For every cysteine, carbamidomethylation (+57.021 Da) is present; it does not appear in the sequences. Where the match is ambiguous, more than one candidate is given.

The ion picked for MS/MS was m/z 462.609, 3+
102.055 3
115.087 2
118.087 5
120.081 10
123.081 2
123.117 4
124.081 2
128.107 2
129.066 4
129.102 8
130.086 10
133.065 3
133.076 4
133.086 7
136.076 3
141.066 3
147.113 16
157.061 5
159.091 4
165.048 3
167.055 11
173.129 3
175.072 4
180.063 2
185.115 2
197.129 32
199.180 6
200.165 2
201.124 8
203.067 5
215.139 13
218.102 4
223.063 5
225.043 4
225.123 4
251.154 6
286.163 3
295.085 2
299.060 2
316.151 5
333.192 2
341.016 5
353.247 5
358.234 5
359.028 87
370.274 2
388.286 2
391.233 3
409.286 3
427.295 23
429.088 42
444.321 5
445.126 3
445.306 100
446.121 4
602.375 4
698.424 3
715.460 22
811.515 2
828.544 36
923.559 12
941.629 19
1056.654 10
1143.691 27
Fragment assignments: 147.113 [y1+ +K], 333.192 [y2+ +W], 602.375 [y4+ +RL], 715.460 [y5+ +L], 358.234 [y5++], 828.544 [y6+ +I], 941.629 [y7+ +I], 1056.654 [y8+ +D], 1143.691 [y9+ +S], 129.102 [y1-H2O+], 130.086 [y1-NH3+], 811.515 [y6-NH3+], 225.123 [b2-H2O+], 102.055 [a1+], 215.139 [a2+], 316.151 [internal-LSD], 159.091 [W immonium]
Possible identities:
1. ELSDIILRLWK 0.99
PTMs: none | Elemental formula: C65H108N16O17 | Calculated monoisotopic mass: 1384.8078 Da | Bonds covered: 8 of 10 | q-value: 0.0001 | Protein's organism: Danio rerio

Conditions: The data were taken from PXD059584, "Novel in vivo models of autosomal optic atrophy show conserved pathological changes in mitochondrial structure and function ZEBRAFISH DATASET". The sample was taken from Danio rerio. The sample: material: larval heads. Digestion: trypsin. The instrument was Q Exactive. Multiply charged fragments may be listed at their singly charged m/z, since the data were charge-deconvoluted.